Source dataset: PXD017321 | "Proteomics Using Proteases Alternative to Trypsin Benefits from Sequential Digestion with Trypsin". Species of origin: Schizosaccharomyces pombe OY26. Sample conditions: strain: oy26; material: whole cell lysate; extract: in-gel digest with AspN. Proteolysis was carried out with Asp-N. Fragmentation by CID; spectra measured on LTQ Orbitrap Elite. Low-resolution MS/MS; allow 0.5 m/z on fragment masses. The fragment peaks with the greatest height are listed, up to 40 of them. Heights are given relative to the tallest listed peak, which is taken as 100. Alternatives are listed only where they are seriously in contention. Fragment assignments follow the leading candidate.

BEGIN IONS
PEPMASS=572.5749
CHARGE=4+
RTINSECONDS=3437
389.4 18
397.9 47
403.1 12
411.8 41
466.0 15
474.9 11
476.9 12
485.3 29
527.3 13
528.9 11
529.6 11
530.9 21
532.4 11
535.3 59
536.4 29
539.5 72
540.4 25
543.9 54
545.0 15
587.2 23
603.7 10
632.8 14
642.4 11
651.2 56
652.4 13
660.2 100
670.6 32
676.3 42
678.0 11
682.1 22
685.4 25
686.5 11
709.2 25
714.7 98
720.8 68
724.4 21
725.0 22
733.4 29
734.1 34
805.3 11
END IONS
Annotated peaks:
m/z 660.2: y10^2
m/z 714.7: b17^3
m/z 535.3: y12^3
m/z 411.8: b7^2
m/z 670.6: b11^2
m/z 485.3: b8^2
m/z 733.4: y11^2
m/z 685.4: b6
m/z 389.4: y3
m/z 686.5: b6 M+1
m/z 603.7: y9^2
Suggested sequence: DSRLVNHFIQEFKRKNKK, probability 99%
Modifications: none
Elemental formula: C102H167N33O27
Precursor mass error: -0.2 ppm
Matched intensity: 38%
Bonds covered: 7 of 17
Protein match: Probable heat shock protein ssa2 (ssa2, O59855)
Taxon: Schizosaccharomyces pombe